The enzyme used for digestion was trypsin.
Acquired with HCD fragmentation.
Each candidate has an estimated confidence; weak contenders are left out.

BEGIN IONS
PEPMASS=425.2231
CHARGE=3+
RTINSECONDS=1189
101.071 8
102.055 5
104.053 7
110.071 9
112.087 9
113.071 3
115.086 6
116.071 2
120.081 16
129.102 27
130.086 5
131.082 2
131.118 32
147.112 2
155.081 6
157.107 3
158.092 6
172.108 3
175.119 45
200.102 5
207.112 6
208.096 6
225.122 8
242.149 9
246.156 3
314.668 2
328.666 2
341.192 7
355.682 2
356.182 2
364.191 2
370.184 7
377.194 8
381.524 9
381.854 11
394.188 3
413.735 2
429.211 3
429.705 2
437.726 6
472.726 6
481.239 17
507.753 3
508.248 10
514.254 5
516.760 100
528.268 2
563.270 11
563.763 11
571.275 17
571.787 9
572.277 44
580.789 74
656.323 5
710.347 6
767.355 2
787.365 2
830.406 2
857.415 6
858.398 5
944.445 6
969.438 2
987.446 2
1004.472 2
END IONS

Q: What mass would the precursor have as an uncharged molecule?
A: 1272.647 Da, obtained as 3 × (m/z − 1.00728).

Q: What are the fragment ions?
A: y1 +R at 175.12, y2 +A at 246.16, y3 +M at 377.19, y4 +H at 514.25, y5 +G at 571.28, y6^2+ +R at 364.19, y7^2+ +F at 437.73, y8^2+ +S at 481.24, y9^2+ +A at 516.76, y10^2+ +Q at 580.79, b2 +IQ at 242.15, y1-H2O at 157.11, y1-NH3 at 158.09, y6-NH3 at 710.35, y6-NH3^2+ at 355.68, y7-NH3 at 857.42, y7-NH3^2+ at 429.21, y8-NH3 at 944.45, y8-NH3^2+ at 472.73, y9-H2O^2+ at 507.75, y9-NH3^2+ at 508.25, y10-H2O^2+ at 571.79, y10-NH3^2+ at 572.28, b2-NH3 at 225.12, internal QA-CO at 172.11, internal QA at 200.10, immonium Q at 101.07, immonium M at 104.05, immonium H at 110.07, immonium R-NH3 at 112.09, immonium F at 120.08

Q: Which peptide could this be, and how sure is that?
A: IQASFRGHMAR, 99%

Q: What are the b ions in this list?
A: b2.

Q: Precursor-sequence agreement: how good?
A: Taking 425.2243 as the calculated m/z, the error equals -2.7 ppm.

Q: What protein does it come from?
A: Neurogranin (NRGN, Q92686), residues 33 to 43.

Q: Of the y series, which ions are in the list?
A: y1, y2, y3, y4, y5, y6, y7, y8, y9 and y10.